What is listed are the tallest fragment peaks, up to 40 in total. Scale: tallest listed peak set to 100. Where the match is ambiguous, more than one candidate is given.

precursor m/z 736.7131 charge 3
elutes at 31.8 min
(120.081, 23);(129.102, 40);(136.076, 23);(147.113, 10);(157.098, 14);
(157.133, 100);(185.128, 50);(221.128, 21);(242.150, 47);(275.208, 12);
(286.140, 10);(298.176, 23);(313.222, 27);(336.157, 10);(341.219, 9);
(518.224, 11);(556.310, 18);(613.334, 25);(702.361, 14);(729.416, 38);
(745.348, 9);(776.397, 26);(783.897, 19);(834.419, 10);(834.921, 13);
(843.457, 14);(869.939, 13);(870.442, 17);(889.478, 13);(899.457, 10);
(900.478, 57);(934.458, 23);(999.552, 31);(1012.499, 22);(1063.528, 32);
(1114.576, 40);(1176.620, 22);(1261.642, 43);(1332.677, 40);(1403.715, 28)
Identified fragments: a2 (157.133); y8 (900.478); b2 (185.128); b3 (242.150); y11 (1261.642); y1-H2O (129.102); y10 (1114.576); y12 (1332.677); y6 (729.416); y9 (999.552); y13 (1403.715); a4 (313.222); imm F (120.081); y17++ (934.458); imm Y (136.076); y19++ (1012.499); y14++ (783.897); y16++ isotope (870.442); int GV (157.098); y13++ (702.361); y7 (843.457); y16++ (869.939); y15++ isotope (834.921); y2 (275.208); y1 (147.113); int ATY (336.157); int GVE (286.140); y15++ (834.419); b4 (341.219)
Shortlist:
1) ALGVEATYAAFDVGNPEEVKK [0.99]
Modifications: none
Chemical formula: C99H154N24O33
Bond coverage: 16 of 20
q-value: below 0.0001
Protein's organism: Cellulophaga lytica

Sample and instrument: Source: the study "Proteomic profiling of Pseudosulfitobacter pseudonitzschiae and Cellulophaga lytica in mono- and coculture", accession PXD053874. Species listed for the study: Cellulophaga lytica and Pseudosulfitobacter pseudonitzschiae. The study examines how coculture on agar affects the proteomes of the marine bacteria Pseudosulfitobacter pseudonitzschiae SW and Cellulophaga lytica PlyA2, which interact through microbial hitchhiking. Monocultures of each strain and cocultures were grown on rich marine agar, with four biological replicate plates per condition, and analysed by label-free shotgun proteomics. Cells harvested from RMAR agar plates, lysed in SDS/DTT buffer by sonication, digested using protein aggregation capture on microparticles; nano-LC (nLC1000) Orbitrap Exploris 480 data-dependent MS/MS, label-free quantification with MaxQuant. Recorded for this sample: material: cells from agar colonies; medium: RMAR agar (1.2% agar). The digest was prepared with trypsin. Note that the data were acquired on Orbitrap Exploris 480 with HCD fragmentation.